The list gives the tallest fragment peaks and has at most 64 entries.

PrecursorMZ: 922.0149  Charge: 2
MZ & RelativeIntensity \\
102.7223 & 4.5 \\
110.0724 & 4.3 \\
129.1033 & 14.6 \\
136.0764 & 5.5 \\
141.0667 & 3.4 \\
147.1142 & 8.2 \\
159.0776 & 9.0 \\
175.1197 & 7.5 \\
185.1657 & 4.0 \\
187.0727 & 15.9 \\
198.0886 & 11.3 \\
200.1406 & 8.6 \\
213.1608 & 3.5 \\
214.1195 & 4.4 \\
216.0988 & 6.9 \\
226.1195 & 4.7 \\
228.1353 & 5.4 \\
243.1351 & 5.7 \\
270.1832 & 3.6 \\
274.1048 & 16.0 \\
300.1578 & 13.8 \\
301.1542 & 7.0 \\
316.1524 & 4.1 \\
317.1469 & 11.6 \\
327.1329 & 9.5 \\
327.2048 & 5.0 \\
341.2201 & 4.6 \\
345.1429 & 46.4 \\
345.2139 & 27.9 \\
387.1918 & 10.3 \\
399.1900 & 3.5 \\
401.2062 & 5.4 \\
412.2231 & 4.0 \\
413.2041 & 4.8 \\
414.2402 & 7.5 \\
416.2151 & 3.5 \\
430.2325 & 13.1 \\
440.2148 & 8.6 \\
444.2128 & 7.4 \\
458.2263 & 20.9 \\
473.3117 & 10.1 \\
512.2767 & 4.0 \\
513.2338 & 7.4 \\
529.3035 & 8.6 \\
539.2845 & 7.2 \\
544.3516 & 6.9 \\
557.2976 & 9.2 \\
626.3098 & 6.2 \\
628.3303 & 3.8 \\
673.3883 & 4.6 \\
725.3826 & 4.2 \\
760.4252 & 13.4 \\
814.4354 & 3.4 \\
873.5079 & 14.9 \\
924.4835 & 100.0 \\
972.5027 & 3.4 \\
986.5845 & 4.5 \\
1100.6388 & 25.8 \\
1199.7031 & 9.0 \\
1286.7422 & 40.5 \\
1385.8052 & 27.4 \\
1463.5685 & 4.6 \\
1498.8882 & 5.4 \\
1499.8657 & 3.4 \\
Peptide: ASGEIVSVNIISEAKPTK
Estimated confidence: confident, 99%
Modifications: none | Molecular formula: C80H139N21O28 | Share of listed intensity explained: 73% | Cleavages seen: 15 of 17 | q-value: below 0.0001 | From protein: Large ribosomal subunit protein eL20 (RPL20B, A0A1D8PLC9) | Location: 54-71
What each peak is: 345.1429 b4, 1286.7422 y12, 345.2139 y3, 1385.8052 y13, 1100.6388 y10, 458.2263 b5, 274.1048 int SGE, 187.0727 int GE, 873.5079 y8, 129.1033 y1-H2O, 300.1578 int GEI, 760.4252 y7, 430.2325 a5, 317.1469 a4, 198.0886 b3-H2O, 387.1918 int SGEI, 473.3117 y4, 327.1329 b4-H2O, 557.2976 b6, 1199.7031 y11, 159.0776 b2, 440.2148 b5-H2O, 529.3035 a6, 200.1406 int AK, 147.1142 y1, 414.2402 int SVNI, 539.2845 b6-H2O, 301.1542 int SVN, 216.0988 b3, 544.3516 y5, 626.3098 b7-H2O, 243.1351 int EI, 228.1353 int NI, 401.2062 int ISEA, 1498.8882 y14, 327.2048 y3-H2O, 341.2201 int NII, 673.3883 y6, 986.5845 y9, 214.1195 int VN, 725.3826 b8-H2O, 185.1657 int IV-CO, 416.2151 int SEAK, 213.1608 int IV, 141.0667 b2-H2O

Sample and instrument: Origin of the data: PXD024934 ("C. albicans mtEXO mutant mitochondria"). Organism of origin: Candida albicans. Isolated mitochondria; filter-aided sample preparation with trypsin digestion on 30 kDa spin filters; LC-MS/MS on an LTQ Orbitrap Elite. Conditions of this sample: material: isolated mitochondria; extract: FASP trypsin digest. Protease: trypsin. Acquired on LTQ Orbitrap Elite with HCD.